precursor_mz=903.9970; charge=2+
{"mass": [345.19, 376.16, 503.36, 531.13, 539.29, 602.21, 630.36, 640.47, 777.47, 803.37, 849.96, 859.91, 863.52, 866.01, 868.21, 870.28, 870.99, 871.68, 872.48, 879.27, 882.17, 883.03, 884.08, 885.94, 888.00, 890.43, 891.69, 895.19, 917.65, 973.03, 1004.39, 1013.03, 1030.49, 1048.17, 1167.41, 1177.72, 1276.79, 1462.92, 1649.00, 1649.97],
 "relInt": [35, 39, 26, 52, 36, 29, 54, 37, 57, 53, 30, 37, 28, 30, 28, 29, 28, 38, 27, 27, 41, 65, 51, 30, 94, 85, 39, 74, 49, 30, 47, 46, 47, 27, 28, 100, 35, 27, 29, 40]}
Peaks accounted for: 345.19 -> b1; 376.16 -> y1; 503.36 -> a2; 531.13 -> b2; 539.29 -> y2; 602.21 -> a3; 630.36 -> b3; 640.47 -> y3; 777.47 -> b4; 803.37 -> y4; 890.43 -> b5; 895.19 -> p-H2O++; 917.65 -> y5; 1004.39 -> b6; 1030.49 -> y6; 1167.41 -> b7; 1177.72 -> y7; 1276.79 -> y8; 1462.92 -> y9
Leading candidate: [TMT6plex]-DWVFINYTYK[TMT6plex] (50%); or [TMT6plex]-DWVFLNYTYK[TMT6plex] (50%)
Leucine and isoleucine cannot be told apart here.

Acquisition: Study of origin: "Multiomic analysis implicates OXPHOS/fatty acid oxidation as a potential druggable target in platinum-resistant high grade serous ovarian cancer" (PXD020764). Sample organism: Homo sapiens. Conditions of this sample: material: cells; health: high grade serous ovarian cancer; extract: acetyl-lysine peptide enrichment (acetylome); multiplexed conditions: cell line pairs (platinum-sensitive and resistant), carboplatin 8 h, 24 h or vehicle, plus bridge channel. Protease for the digest: trypsin. The instrument in this experiment was Orbitrap Fusion; ions were fragmented by CID. The fragment scans are low resolution (about ±0.5 m/z).